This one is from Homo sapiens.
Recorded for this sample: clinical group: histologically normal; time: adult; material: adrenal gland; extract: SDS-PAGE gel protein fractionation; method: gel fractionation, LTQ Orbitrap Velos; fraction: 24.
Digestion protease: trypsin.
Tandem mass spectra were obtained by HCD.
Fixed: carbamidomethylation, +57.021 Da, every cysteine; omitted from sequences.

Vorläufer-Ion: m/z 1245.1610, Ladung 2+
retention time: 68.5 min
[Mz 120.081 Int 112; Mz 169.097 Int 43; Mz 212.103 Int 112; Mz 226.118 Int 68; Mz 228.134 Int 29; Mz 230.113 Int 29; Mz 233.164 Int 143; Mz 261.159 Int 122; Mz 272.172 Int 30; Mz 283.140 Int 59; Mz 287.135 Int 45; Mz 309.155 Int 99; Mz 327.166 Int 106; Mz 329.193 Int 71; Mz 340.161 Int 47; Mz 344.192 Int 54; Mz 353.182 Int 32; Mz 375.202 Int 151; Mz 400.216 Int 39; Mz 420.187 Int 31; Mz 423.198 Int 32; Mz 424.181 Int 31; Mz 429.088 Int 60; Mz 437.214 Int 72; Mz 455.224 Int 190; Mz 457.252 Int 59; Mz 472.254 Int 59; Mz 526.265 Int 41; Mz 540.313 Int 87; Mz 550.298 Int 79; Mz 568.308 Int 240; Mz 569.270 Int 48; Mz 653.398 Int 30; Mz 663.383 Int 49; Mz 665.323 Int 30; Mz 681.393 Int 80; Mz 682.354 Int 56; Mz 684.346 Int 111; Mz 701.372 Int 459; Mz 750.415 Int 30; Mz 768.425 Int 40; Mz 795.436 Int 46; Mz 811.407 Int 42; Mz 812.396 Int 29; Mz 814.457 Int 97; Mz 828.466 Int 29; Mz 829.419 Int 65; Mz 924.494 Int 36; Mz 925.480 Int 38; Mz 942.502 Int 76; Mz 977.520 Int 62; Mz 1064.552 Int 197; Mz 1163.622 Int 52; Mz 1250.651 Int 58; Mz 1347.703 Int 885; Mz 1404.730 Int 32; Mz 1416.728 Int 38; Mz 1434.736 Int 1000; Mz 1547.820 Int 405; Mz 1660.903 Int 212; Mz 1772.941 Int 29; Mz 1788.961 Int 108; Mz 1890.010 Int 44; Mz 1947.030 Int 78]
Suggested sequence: FLNPAGTQLISPSVSYLPFGAGPR
Confidence: confident
Mods: none; Calculated monoisotopic mass: 2488.3114 Da; Explained intensity: 76%; Cleavages seen: 18 of 23; Source protein: Steroid 17-alpha-hydroxylase/17,20 lyase (CYP17A1, P05093)
Peak assignments: 120.081 is immonium F; 169.097 is internal PA; 212.103 is internal NP; 226.118 is internal PAG; 228.134 is internal LN; 230.113 is internal TQ; 233.164 is a2; 261.159 is b2; 272.172 is y2; 283.140 is internal NPA; 287.135 is internal GTQ; 327.166 is internal PAGT; 329.193 is y3; 340.161 is internal NPAG; 375.202 is b3; 400.216 is internal GTQL; 455.224 is b4-17; 457.252 is y5; 472.254 is b4; 526.265 is b5-17; 568.308 is internal PAGTQL; 811.407 is b8-18; 812.396 is b8-17; 814.457 is y8; 829.419 is b8; 924.494 is b9-18; 925.480 is b9-17; 942.502 is b9; 977.520 is y9; 1064.552 is y10; 1163.622 is y11; 1250.651 is y12; 1347.703 is y13; 1416.728 is y14-18; 1434.736 is y14; 1547.820 is y15; 1660.903 is y16; 1788.961 is b17; 1890.010 is y18; 1947.030 is y19